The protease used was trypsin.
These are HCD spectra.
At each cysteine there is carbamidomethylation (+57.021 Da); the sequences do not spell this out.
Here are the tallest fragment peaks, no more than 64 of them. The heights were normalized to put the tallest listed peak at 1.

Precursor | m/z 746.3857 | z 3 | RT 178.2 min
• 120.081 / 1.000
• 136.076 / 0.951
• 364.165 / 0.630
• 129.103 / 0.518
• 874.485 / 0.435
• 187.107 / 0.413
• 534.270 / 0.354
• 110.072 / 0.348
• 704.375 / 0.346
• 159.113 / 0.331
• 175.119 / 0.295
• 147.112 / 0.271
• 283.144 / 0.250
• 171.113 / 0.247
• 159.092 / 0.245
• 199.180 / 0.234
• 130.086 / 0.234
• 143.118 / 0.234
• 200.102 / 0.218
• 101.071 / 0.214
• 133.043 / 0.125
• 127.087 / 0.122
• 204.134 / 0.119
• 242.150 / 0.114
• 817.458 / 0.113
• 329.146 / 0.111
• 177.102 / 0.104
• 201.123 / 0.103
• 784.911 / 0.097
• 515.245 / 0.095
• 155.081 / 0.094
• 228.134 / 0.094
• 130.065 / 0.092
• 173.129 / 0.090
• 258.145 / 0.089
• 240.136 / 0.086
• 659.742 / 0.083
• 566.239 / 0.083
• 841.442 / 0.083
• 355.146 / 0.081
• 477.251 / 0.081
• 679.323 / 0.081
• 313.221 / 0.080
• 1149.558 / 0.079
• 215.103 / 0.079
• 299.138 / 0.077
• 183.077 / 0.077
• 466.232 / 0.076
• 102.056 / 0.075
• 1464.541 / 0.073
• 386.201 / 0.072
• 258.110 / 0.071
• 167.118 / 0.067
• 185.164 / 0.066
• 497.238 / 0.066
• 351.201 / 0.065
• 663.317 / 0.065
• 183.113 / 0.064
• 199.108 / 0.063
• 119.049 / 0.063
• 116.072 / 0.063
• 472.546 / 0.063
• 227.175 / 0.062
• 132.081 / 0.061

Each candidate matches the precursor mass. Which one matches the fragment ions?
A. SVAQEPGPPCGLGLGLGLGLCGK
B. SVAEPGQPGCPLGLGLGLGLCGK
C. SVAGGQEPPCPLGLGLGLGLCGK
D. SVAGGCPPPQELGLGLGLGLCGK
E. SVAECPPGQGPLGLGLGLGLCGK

A

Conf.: 0.99
Peak identities:
mz,ion
147.112,y1
204.134,y2
364.165,y3
477.251,y4
534.270,y5
704.375,y7
817.458,y8
874.485,y9
784.911,y16²⁺
187.107,b2
258.145,b3
386.201,b4
515.245,b5
129.103,y1-H2O
130.086,y1-NH3
240.136,b3-H2O
497.238,b5-H2O
159.113,a2
228.134,internal-GLG
329.146,internal-AQE
566.239,internal-PGPPCG
101.071,immonium Q
102.056,immonium E
133.043,immonium C(cam)